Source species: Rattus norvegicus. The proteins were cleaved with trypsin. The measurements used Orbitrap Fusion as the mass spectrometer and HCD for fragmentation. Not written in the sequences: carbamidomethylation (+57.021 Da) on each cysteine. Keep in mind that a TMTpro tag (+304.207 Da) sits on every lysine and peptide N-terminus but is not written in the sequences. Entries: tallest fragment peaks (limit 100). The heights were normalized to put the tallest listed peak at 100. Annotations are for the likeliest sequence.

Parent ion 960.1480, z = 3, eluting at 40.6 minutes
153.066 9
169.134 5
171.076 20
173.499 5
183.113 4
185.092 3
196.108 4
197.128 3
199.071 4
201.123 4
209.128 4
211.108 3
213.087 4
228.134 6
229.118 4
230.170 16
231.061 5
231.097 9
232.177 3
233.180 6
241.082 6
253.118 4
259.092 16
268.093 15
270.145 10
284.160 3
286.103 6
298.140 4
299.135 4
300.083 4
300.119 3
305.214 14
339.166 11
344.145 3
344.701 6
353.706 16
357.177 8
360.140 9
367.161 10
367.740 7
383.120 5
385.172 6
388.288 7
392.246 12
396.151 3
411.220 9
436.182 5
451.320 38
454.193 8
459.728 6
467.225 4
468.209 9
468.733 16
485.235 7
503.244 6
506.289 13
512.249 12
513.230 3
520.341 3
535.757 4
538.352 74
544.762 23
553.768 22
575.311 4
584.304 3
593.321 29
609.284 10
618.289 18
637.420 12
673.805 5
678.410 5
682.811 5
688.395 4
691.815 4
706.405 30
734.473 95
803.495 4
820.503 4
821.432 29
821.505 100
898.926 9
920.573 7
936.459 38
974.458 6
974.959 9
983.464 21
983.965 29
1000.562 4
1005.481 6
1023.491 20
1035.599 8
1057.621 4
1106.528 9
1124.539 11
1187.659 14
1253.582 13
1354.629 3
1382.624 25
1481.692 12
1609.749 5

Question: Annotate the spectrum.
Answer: int. PV-CO 169.134, int. SL-H2O 183.113, int. SP 185.092, int. PV 197.128, int. SL 201.123, int. TE-H2O 213.087, int. VQ 228.134, int. LD 229.118, int. DD 231.061, int. TE 231.097, int. EE-H2O 241.082, int. EE 259.092, int. VSP 284.160, cleaved tag 305.214, int. EVQ-H2O 339.166, int. LDD 344.145, int. EVQ 357.177, int. TEE 360.140, y4(2+) 367.740, b1 392.246, y1 451.320, b2 506.289, y2-H2O 520.341, y2 538.352, b3-H2O 575.311, b3 593.321, y3 637.420, a4 678.410, b4-H2O 688.395, b4 706.405, y4 734.473, y5-H2O 803.495, b5 821.432, y5 821.505, y6 920.573, b6 936.459, b7-H2O 1005.481, b7 1023.491, y7 1035.599, b8-H2O 1106.528, b8 1124.539, b9 1253.582, a10 1354.629, b10 1382.624, b11 1481.692, b12 1609.749

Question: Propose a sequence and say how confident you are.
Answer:
  SNSLDDSTEEVQSM(ox)DVSPVSK, probability 0.90